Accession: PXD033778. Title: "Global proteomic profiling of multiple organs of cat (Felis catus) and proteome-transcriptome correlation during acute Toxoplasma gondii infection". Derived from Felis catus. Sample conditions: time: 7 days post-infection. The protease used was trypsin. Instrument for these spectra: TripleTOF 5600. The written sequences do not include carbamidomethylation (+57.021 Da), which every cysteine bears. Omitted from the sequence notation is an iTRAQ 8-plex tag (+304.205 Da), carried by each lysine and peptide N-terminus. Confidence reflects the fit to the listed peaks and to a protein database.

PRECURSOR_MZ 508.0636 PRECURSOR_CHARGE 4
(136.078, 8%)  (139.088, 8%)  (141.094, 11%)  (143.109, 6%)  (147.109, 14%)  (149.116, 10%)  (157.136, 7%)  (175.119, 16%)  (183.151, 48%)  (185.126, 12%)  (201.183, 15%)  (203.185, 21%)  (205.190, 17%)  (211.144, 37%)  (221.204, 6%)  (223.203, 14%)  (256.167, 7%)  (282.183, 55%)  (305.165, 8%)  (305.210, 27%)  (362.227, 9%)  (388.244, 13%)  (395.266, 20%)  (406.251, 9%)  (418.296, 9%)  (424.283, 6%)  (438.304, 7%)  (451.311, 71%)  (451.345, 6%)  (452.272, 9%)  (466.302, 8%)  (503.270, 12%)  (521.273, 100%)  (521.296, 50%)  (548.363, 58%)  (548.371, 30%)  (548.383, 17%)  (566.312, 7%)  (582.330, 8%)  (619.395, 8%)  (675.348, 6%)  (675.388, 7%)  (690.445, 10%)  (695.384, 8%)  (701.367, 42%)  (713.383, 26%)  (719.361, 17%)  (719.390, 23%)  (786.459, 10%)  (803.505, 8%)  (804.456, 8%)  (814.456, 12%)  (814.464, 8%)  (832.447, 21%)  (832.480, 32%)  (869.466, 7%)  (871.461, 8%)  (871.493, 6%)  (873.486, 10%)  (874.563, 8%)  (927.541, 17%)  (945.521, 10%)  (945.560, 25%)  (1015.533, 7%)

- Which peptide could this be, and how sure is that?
  TDPTLIPLALAAPK [99%]

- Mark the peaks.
  256.167 -> internal ALA | 282.183 -> internal PLA | 395.266 -> internal IPLA | 451.311 -> y1+ | 466.302 -> internal PLALA | 503.270 -> b2-H2O+ | 521.296 -> b2+ | 548.371 -> y2+ | 690.445 -> y4+ | 701.367 -> b4-H2O+ | 719.390 -> b4+ | 803.505 -> y13-H2O++ | 814.464 -> b5-H2O+ | 832.480 -> b5+ | 874.563 -> y6+ | 927.541 -> b6-H2O+ | 945.560 -> b6+

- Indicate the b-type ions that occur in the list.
  b2, b4, b5 and b6.